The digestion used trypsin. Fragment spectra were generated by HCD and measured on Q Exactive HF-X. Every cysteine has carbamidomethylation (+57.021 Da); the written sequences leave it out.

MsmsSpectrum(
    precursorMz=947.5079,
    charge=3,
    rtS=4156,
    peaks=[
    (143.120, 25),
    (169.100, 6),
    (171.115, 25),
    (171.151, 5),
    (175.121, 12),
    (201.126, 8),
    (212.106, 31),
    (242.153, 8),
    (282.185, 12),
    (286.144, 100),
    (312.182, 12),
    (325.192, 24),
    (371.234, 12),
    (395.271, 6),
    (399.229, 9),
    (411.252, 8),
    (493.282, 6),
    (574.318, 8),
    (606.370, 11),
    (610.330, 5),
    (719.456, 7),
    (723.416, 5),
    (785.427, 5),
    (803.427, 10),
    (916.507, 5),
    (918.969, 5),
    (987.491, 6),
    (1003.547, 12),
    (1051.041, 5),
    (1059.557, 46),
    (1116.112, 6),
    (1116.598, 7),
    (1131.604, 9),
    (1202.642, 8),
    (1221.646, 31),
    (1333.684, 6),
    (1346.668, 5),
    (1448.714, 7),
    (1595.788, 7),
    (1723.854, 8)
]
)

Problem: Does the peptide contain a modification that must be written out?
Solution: No modification to report.

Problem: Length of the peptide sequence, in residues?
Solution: 25 residues long.

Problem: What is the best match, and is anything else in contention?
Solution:
- GIDLPNLPAIIQFDMAQSLTQYVHR (confidence 99%)

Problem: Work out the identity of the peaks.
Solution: 286.14 b3+, 1059.56 y18++, 212.11 internal PN, 1221.65 y21++, 171.12 b2+, 143.12 a2+, 325.19 internal LPN, 282.19 internal LPA, 175.12 y1+, 371.23 a4+, 1003.55 y8+, 312.18 y2+, 606.37 internal PNLPAI, 803.43 y6+, 1131.60 y9+, 399.23 b4+, 201.13 internal SL, 242.15 internal IQ, 1202.64 y10+, 574.32 y4+, 411.25 y3+, 1723.85 y14+, 1448.71 y12+, 1595.79 y13+, 395.27 internal LPAI, 1333.68 y11+, 169.10 internal PA, 493.28 internal PNLPA, 723.42 b7+, 916.51 y7+, 918.97 y15++, 610.33 b6+, 1051.04 y18-NH3++